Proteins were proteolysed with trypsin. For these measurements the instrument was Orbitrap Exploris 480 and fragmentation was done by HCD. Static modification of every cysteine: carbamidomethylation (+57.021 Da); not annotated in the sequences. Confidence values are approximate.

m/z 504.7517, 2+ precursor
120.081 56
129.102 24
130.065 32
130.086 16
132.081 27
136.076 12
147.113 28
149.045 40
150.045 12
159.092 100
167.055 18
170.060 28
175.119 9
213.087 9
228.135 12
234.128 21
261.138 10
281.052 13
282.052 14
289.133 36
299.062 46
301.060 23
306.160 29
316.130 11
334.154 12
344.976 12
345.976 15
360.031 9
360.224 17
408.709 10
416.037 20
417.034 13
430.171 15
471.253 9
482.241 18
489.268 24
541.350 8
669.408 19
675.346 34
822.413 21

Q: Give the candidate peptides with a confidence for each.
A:
- WFWENVK [very strong]

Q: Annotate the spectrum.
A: 147.113 y1 | 360.224 y3 | 489.268 y4 | 675.346 y5 | 822.413 y6 | 334.154 b2 | 129.102 y1-H2O | 130.086 y1-NH3 | 471.253 y4-H2O | 306.160 a2 | 430.171 internal WEN | 120.081 imm(F) | 159.092 imm(W)

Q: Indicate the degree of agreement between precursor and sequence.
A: The calculated m/z equals 504.7505; accordingly, the error equals +2.3 ppm.